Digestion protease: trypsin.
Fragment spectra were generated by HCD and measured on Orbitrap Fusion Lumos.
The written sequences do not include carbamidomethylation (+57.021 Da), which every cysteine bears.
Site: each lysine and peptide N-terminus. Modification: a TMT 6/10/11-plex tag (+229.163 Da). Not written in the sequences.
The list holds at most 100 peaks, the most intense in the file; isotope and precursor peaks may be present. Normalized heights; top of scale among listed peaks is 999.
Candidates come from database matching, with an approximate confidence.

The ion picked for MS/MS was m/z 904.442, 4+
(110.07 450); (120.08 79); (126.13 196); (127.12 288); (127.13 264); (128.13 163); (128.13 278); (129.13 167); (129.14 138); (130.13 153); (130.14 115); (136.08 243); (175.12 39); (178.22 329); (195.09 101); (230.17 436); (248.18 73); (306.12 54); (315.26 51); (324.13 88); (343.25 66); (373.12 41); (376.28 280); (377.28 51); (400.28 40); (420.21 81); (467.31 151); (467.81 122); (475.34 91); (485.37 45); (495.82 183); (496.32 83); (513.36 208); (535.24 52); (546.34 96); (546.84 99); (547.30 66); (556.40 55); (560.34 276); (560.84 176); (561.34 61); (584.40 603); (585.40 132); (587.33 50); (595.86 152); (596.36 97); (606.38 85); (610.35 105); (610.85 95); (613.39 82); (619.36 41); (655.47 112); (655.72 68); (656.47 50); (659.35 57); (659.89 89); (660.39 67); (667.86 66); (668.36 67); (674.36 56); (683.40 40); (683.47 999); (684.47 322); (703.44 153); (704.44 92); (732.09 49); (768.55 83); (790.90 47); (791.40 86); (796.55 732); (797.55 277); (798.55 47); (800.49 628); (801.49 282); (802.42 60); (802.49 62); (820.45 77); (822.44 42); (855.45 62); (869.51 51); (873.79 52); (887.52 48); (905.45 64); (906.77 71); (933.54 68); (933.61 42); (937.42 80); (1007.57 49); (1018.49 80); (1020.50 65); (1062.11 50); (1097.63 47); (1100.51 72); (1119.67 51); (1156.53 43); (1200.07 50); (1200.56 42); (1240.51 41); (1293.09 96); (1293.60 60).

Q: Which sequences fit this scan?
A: LGLAVIHGEAQCTELDMDDGRHS(+79.97)PPMVK
How sure: almost certain, 99%

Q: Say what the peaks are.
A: y1 at 376.28 | y2 at 475.34 | y3 at 606.38 | y4 at 703.44 | y5 at 800.49 | b1 at 343.25 | b2 at 400.28 | b3 at 513.36 | b4 at 584.40 | b5 at 683.47 | b6 at 796.55 | b7 at 933.61 | b7^2 at 467.31 | b8^2 at 495.82 | b9 at 1119.67 | b9^2 at 560.34 | b10^2 at 595.86 | b11^2 at 659.89 | y6-H3PO4 at 869.51 | y9-H3PO4^2 at 610.35 | y10-H3PO4^2 at 667.86 | y12-H3PO4^2 at 790.90 | a1 at 315.26 | a3 at 485.37 | a4 at 556.40 | a5 at 655.47 | a6 at 768.55 | int(HG) at 195.09 | int(HGE-H2O) at 306.12 | int(HGE) at 324.13 | imm H at 110.07 | whole tag at 230.17 | reporter ion at 126.13 | reporter ion at 127.12 | reporter ion at 127.13 | reporter ion at 128.13 | reporter ion at 128.13 | reporter ion at 129.13 | reporter ion at 129.14 | reporter ion at 130.13 | reporter ion at 130.14 | y1 13C at 377.28 | b7^2 13C at 467.81 | b8^2 13C at 496.32 | b9^2 13C at 560.84 | b9^2 13C2 at 561.34 | b4 13C at 585.40 | b10^2 13C at 596.36 | y9-H3PO4^2 13C at 610.85 | a5 13C at 656.47 | b11^2 13C at 660.39 | y10-H3PO4^2 13C at 668.36 | b5 13C at 684.47 | y4 13C at 704.44 | y12-H3PO4^2 13C at 791.40 | b6 13C at 797.55 | b6 13C2 at 798.55 | y5 13C at 801.49 | y5 13C2 at 802.49

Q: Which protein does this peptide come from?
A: Phosphoribosyl pyrophosphate synthase-associated protein 1 (Prpsap1, Q9D0M1), residues 193 to 220.

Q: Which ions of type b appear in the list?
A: b1, b2, b3, b4, b5, b6, b7, b8, b9, b10 and b11.